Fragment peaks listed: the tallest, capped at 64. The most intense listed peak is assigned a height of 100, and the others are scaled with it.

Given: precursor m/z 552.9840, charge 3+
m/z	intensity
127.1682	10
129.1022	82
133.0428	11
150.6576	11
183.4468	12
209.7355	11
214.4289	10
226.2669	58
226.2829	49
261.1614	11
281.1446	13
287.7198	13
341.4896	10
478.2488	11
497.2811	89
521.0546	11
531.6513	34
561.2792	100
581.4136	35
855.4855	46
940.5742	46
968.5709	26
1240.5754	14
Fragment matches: 133.0428 immonium C(cam); 281.1446 y5++; 497.2811 y5-CH4SO+; 531.6513 parent-CH4SO+++; 561.2792 y5+; 581.4136 b5+; 855.4855 b7+; 940.5742 a8+; 968.5709 b8+
Putative IDs:
  RVVLLC[Carbamidomethyl]NLKPAAM[Oxidation]R (good, 90%)
Formula: C71H129N23O18S2
Error: -1.5 ppm
Explained intensity: 56%
Neutral mass: 1655.930 Da
Stretches of unproven order: R1-L5, C6-N7, P10-R14

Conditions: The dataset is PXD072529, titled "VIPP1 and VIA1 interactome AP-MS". The study's record names Synechocystis sp. PCC 6803 and Chlamydomonas reinhardtii. The sample: extract: co-immunoprecipitation eluate, in-gel trypsin digest. Digestion: trypsin. Tandem mass spectra were obtained by HCD.